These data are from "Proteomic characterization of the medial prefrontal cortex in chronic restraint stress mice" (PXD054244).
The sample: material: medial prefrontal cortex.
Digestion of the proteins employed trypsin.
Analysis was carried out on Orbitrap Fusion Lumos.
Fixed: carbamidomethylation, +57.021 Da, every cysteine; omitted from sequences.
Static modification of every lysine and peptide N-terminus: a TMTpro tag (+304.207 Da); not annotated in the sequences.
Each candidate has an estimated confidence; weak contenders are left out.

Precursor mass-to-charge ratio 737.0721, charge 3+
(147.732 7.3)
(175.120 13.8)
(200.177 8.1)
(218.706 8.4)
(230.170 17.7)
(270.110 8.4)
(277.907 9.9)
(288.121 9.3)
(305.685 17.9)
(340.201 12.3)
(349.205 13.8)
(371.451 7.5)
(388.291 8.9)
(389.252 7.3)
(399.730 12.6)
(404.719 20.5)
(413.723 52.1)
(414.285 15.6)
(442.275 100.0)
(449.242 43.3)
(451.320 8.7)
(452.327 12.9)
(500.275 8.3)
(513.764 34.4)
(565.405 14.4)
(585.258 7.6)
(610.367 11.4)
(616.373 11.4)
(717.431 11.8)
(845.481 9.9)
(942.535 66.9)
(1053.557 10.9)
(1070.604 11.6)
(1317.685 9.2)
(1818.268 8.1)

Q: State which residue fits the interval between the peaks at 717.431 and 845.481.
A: Delta = 128.050; match: glutamine (Q) (residue mass 128.059).

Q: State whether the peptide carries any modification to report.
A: Modifications to report: none.

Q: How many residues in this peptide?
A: It contains 17 residues.

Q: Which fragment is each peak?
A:
y1 +R: 175.120
y3 +TL: 389.252
y5 +QV: 616.373
y6 +T: 717.431
y7 +Q: 845.481
y8 +P: 942.535
y9 +Q: 1070.604
b1 +H: 442.275
b3 +PA: 610.367
b3(2+): 305.685
b4(2+) +S: 349.205
b5(2+) +E: 413.723
b6(2+) +A: 449.242
b7(2+) +E: 513.764
y9-NH3: 1053.557
b4-H2O(2+): 340.201
b5-H2O(2+): 404.719
a1: 414.285
internal ASE-H2O: 270.110
internal ASE: 288.121

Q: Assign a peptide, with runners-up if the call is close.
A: {"HPASEAEIQPQTQVTLR": 0.99}

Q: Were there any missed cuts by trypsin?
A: No missed cleavages.

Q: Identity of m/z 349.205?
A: Ion b4(2+) is the peak at m/z 349.205: the first 4 residues (HPAS), charge 2+.

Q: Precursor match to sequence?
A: Error in ppm: +5.5 (calculated m/z 737.0681).